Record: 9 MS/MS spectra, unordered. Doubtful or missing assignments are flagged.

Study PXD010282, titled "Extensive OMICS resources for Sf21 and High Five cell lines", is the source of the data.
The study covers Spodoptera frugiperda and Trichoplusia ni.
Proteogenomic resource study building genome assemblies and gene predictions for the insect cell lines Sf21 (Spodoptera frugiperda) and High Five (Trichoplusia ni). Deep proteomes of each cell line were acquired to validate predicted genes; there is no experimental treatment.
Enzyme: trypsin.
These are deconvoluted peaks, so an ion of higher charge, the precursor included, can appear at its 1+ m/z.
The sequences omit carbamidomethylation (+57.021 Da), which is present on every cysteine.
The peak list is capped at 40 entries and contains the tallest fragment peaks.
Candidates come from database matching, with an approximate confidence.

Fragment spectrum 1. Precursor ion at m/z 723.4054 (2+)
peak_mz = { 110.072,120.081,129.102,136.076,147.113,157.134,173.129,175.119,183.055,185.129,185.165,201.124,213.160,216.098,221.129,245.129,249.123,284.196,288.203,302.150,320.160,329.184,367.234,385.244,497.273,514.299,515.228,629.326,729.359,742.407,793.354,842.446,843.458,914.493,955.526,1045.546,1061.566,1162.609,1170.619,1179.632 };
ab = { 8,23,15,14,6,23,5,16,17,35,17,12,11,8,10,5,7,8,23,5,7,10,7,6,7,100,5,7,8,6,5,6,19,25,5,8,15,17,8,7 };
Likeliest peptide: ALVTFATIDPELR, confident, 99%
Modifications: none
Peaks accounted for:
120.08: F immonium
157.13: a2
173.13: int VT-CO
175.12: y1
185.13: b2
185.17: int LV-CO
201.12: int VT
213.16: int LV
221.13: int TF-CO
249.12: int TF
284.20: b3
288.20: y2
302.15: int TFA-H2O
320.16: int TFA
367.23: b4-H2O
385.24: b4
497.27: y4-NH3
514.30: y4
629.33: y5
742.41: y6
843.46: y7
914.49: y8
1061.57: y9
1162.61: y10

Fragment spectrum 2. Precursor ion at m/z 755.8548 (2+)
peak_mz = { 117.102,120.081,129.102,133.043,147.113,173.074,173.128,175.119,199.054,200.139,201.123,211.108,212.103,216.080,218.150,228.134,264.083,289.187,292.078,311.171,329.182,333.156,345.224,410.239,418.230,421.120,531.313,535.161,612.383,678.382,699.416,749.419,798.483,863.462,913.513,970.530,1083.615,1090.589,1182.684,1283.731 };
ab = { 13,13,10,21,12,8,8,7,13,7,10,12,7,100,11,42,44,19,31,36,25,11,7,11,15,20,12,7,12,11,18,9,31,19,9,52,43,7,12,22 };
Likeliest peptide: CMENINAFLEAAK, confident, 99%
Modifications: only the fixed ones
Peaks accounted for:
120.08: F immonium
129.10: y1-H2O
133.04: a1
147.11: y1
200.14: y2-H2O
201.12: y2-NH3
218.15: y2
264.08: a2
289.19: y3
292.08: b2
333.16: int NAF
418.23: y4
421.12: b3
531.31: y5
535.16: b4
678.38: y6
749.42: y7
863.46: y8
1090.59: y10

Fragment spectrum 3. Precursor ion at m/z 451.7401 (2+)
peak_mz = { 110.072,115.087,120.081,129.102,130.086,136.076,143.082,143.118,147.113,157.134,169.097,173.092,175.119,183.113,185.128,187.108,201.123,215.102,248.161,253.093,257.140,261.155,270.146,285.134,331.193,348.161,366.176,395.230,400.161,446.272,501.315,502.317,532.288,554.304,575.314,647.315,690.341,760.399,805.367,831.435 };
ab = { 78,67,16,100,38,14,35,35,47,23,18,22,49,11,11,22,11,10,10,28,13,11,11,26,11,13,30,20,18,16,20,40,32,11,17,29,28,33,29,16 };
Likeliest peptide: AALDHFTK, confident, 99%
Modifications: none
Peaks accounted for:
110.07: H immonium
115.09: a2
120.08: F immonium
129.10: y1-H2O
130.09: y1-NH3
143.08: b2
147.11: y1
248.16: y2
366.18: int LDH
395.23: y3
400.16: int DHF
532.29: y4
647.32: y5
760.40: y6
831.44: y7

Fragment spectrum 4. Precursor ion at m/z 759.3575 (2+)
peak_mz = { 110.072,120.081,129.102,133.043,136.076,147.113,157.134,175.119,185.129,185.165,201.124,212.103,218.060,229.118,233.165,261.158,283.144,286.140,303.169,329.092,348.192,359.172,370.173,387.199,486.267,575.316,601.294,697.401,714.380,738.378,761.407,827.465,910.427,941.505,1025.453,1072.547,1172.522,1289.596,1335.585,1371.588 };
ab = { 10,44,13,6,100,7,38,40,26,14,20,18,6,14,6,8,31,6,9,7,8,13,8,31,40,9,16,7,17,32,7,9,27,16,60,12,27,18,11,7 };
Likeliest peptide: VEGCMNLLDVPDR, confident, 99%
Modifications: only the fixed ones
Peaks accounted for:
133.04: C(cam) immonium
175.12: y1
201.12: a2
229.12: b2
286.14: b3
370.17: y3-NH3
387.20: y3
486.27: y4
601.29: y5
714.38: y6
827.47: y7
941.51: y8
1072.55: y9
1289.60: y11

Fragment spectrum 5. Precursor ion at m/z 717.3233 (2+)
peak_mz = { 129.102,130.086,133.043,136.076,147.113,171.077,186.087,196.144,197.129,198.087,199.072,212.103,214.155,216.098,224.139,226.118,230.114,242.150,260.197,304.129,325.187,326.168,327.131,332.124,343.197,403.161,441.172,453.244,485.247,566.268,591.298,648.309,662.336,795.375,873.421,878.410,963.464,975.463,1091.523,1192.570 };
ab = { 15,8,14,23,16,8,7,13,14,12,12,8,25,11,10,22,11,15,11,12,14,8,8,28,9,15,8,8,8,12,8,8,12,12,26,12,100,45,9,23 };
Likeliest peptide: QSENPSEASDELK, confident, 99%
Modifications: none
Peaks accounted for:
129.10: y1-H2O
130.09: y1-NH3
147.11: y1
198.09: b2-H2O
199.07: b2-NH3
216.10: b2
260.20: y2
327.13: b3-H2O
441.17: b4-H2O
591.30: y5
662.34: y6
878.41: y8
975.46: y9

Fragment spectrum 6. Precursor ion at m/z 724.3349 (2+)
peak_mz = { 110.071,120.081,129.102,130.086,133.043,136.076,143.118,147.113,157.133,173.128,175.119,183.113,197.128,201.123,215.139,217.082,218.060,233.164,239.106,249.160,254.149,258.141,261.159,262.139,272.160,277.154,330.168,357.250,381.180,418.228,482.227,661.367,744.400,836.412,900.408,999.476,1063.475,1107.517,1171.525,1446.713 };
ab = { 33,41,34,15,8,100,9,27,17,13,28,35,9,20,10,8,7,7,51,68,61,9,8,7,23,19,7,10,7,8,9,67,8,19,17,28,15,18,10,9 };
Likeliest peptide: YIGCMEVLTSM(ox)K, probable, 90%
Modifications: oxidation on M11
Peaks accounted for:
129.10: y1-H2O
130.09: y1-NH3
133.04: C(cam) immonium
136.08: Y immonium
147.11: y1
249.16: a2
277.15: b2
381.18: y3
418.23: y4-CH4SO
482.23: y4
1107.52: y10-CH4SO

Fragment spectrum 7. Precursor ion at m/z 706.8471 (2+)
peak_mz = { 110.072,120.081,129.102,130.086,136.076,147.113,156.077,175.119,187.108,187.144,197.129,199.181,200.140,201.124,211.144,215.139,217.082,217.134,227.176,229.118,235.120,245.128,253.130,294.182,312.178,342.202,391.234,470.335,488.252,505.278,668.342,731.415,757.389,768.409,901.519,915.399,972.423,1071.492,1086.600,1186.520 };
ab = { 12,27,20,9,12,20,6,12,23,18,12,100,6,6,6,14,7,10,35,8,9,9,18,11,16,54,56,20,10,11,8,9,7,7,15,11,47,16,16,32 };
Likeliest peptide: LLDVGSCYNPFK, possible, 50%; LIDVGSCYNPFK, possible, 50%
These differ only by I and L, which have the same mass.
Peaks accounted for for the leading candidate:
120.08: F immonium
129.10: y1-H2O
130.09: y1-NH3
136.08: Y immonium
147.11: y1
199.18: a2
201.12: int LD-CO
217.13: int PF-CO
227.18: b2
229.12: int LD
245.13: int PF
294.18: y2
342.20: b3
391.23: y3
488.25: y4-NH3
505.28: y4
668.34: y5
915.40: y7
972.42: y8
1071.49: y9
1186.52: y10

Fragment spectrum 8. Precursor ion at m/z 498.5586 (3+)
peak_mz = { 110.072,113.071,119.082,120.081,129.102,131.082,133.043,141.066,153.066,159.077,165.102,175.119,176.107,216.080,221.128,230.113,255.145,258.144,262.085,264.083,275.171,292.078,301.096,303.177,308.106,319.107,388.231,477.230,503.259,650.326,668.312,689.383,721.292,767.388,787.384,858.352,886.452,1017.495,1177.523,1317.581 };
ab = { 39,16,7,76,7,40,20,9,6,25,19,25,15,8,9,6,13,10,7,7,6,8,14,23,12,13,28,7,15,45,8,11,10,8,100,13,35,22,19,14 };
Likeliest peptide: ASGTCMVHFDNVR, confident, 99%
Modifications: only the fixed ones
Peaks accounted for:
110.07: H immonium
120.08: F immonium
131.08: a2
133.04: C(cam) immonium
141.07: b2-H2O
159.08: b2
175.12: y1
262.09: int TC
264.08: int CM-CO
292.08: int CM
301.10: int GTC-H2O
319.11: int GTC
388.23: y3
503.26: y4
650.33: y5
787.38: y6
886.45: y7
1017.50: y8
1177.52: y9
1317.58: y11-H2O

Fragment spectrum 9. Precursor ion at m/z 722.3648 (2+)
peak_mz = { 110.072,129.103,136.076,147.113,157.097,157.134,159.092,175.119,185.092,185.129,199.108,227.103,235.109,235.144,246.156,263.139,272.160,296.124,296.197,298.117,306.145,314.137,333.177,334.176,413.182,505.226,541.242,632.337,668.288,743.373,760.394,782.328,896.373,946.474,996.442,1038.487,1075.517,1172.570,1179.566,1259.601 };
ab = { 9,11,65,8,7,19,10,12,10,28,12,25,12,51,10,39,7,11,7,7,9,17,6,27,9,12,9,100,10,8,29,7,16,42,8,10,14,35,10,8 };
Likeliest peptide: LASPEWQPSSVSR, confident, 99%
Modifications: none
Peaks accounted for:
157.10: int SP-CO
157.13: a2
159.09: W immonium
175.12: y1
185.09: int SP
185.13: b2
199.11: int PE-CO
227.10: int PE
272.16: b3
296.12: int SPE-H2O
314.14: int SPE
413.18: int PEW
541.24: int PEWQ
632.34: y6
743.37: y7-NH3
760.39: y7
946.47: y8
1075.52: y9
1172.57: y10
1259.60: y11